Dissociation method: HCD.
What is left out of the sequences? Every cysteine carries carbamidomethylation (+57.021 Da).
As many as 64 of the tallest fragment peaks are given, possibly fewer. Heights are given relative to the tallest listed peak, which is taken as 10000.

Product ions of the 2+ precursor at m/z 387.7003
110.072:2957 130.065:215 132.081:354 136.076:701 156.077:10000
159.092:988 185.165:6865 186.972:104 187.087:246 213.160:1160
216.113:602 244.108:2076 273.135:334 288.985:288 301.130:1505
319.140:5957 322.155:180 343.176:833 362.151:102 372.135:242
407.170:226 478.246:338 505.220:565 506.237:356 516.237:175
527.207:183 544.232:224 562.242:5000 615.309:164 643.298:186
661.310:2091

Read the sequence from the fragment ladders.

With m/z 387.7003 and charge 2+, the precursor has a neutral mass of 773.386 Da.

Reading the y ions from the C-terminus, with water plus a proton (19.018) as the start:
y1 156.077: +137.059 = H
y2 319.140: +163.063 = Y
y3 505.220: +186.080 = W
y4 562.242: +57.022 = G
y5 661.310: +99.068 = V
From: last y ion; to: whole peptide (MH+); difference: 113.08 = L/I

We match the spectrum to IVGWYH, calculated mass 773.386 Da. The steps do not tell L from I, so the letters chosen there are not shown by the ladders.

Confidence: almost certain, 98%
Ions assigned: Imm-H 110.072; Imm-Y 136.076; y1 156.077; Imm-W 159.092; a2 185.165; b2 213.160; internal GW-CO 216.113; internal GW 244.108; y2-H2O 301.130; y2 319.140; internal VGW 343.176; internal GWY 407.170; y3 505.220; internal VGWY 506.237; y4-H2O 544.232; y4 562.242; y5 661.310